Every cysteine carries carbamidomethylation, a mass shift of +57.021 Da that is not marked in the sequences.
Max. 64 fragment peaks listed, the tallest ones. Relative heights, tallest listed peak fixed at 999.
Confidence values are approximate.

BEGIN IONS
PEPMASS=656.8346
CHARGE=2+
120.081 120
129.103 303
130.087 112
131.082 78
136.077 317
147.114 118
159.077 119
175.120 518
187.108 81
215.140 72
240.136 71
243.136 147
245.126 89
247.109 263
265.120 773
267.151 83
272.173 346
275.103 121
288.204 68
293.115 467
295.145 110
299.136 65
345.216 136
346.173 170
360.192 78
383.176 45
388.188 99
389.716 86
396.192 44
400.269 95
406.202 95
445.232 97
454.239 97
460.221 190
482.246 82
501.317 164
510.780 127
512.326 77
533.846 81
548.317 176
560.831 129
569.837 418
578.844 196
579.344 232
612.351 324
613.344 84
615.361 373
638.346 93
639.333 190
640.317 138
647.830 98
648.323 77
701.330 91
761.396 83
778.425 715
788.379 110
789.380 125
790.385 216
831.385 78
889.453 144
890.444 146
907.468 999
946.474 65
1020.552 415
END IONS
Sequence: EYIEYNTKPR
Confidence in the match: 0.99
Alternative assignments: none in contention
Modifications: none | Elemental formula: C59H89N15O19 | Mass error: +6.6 ppm | Explained intensity: 56% | Cleavages seen: 8 of 9 | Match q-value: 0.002 | Measured neutral mass: 1311.655 Da
Peak identities: y1 +R 175.12, y2 +P 272.17, y3 +K 400.27, y4 +T 501.32, y5 +N 615.36, y6 +Y 778.43, y6^2 389.72, y7 +E 907.47, y7^2 454.24, y8 +I 1020.55, y8^2 510.78, b2 +EY 293.12, b3 +I 406.20, y6-17 761.40, y7-18 889.45, y7-17 890.44, y7-18^2 445.23, b2-18 275.10, b3-18 388.19, a2 265.12, parent-18^2 647.83, parent-17^2 648.32, int(IE-28) 215.14, int(IE) 243.14, Y immonium 136.08

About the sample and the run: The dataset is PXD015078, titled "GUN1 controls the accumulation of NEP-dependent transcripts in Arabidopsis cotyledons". Origin (species): Arabidopsis thaliana. Experimental condition: strain: Col-0; genotype: wild type; material: seedlings (cotyledons); treatment: lincomycin; time: 6 days after sowing; extract: soluble protein fraction. The proteins had been digested by trypsin. Instrument | Q Exactive.